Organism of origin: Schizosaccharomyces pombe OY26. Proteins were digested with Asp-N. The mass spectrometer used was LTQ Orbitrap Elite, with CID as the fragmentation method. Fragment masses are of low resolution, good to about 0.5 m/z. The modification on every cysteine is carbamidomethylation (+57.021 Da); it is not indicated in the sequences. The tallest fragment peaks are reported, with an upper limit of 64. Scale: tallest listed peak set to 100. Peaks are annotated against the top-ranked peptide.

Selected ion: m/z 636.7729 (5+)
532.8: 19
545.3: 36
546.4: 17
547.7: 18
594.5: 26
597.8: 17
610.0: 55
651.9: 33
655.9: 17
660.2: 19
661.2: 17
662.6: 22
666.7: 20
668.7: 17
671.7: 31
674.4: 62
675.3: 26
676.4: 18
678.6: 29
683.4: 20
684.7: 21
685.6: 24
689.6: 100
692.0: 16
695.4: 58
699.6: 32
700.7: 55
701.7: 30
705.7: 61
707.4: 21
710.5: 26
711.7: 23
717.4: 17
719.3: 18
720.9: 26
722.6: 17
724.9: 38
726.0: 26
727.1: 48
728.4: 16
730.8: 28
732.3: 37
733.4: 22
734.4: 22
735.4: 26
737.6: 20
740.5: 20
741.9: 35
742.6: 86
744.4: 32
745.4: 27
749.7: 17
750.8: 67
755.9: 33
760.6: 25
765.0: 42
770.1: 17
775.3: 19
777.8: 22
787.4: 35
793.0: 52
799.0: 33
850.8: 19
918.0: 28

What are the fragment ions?
674.4 y5
787.4 y6
732.3 y18(3+)
799.0 b14(2+)
545.3 y4 or b5
675.3 y5 M+1

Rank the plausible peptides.
DVSKDAEIKKLKLQNQLLISQLEEIRK (0.99)

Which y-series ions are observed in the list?
y5, y6 and y18.

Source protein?
Ribosomal protein arginine N-methyltransferase rmt3 (rmt3, O13648), residues 167 to 193.